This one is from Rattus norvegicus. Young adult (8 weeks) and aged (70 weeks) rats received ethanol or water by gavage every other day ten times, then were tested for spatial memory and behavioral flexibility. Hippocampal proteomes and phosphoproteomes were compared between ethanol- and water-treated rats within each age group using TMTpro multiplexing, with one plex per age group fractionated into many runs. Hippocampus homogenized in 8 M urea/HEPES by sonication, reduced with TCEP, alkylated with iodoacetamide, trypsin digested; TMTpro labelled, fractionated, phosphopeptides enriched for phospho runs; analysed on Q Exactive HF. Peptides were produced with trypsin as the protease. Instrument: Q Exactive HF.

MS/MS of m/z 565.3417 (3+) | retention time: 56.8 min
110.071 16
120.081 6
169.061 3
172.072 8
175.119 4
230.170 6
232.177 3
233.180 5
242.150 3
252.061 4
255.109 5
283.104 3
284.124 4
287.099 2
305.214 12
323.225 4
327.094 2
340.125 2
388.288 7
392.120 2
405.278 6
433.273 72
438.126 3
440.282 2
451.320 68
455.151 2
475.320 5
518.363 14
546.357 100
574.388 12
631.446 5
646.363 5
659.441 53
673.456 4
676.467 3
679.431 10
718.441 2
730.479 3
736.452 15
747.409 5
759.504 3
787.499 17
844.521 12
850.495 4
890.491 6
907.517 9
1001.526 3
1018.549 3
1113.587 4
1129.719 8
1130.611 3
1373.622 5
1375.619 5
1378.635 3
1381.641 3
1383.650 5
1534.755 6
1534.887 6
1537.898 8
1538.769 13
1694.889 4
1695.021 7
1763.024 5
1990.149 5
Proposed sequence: (+304.21)-QILQGNGDLK(+304.21) (high)
PTMs: a TMTpro tag on the N-terminus and a TMTpro tag on K10; Calculated monoisotopic mass: 1693.0020 Da; Precursor error: +0.8 ppm; Cleavage: one end was not made by the enzyme
Marked peaks:
mz,ion
546.357,b2
433.273,b1
451.320,y1
659.441,b3
787.499,b4
736.452,y4
518.363,a2
844.521,b5
305.214,whole tag
679.431,y3
907.517,y6
172.072,GN internal
890.491,y6-NH3
405.278,a1
631.446,a3
1113.587,b8-NH3
850.495,y5
1018.549,y7-NH3
242.150,LQ internal
759.504,a4
1130.611,b8
718.441,y4-H2O
287.099,NGD internal